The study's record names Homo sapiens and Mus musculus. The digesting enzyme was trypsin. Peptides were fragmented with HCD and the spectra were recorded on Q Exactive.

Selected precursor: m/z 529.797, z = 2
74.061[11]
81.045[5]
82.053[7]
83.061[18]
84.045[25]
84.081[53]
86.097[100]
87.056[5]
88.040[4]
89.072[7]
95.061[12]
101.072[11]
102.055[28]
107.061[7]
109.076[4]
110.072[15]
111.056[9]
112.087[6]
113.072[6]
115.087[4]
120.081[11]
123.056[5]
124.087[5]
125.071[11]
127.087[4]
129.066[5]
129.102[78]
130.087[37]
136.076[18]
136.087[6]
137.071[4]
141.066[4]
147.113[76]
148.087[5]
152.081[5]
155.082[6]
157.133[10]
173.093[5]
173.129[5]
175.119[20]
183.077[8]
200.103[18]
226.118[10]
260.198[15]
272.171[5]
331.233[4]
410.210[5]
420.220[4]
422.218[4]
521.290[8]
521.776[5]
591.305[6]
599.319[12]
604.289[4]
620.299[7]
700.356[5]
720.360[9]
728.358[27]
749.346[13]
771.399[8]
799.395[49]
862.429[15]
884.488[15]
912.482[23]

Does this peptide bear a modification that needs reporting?
No, none.

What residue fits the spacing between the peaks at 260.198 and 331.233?
The difference is 71.035, which corresponds to alanine (A), residue mass 71.037.

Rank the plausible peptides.
- RIEAEEAIK | 0.99

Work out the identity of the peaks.
| m/z | ion |
|---|---|
| 84.045 | imm(E-H2O) |
| 84.081 | imm(K-NH3) |
| 86.097 | imm(L/I) |
| 102.055 | imm(E) |
| 112.087 | imm(R-NH3) |
| 129.102 | y1-H2O |
| 130.087 | y1-NH3 |
| 147.113 | y1 |
| 260.198 | y2 |
| 331.233 | y3 |
| 521.290 | parent-NH3(2+) |
| 599.319 | b5 |
| 728.358 | b6 |
| 771.399 | y7-H2O |
| 799.395 | b7 |
| 884.488 | a8 |
| 912.482 | b8 |

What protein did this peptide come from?
ELAV-like protein 4 (ELAVL4, P26378, Homo sapiens), residues 188 to 196 (other genes whose proteins hold it: 5).

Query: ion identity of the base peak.
The ion at m/z 86.097 is imm(L/I), corresponding to the immonium ion of leucine or isoleucine.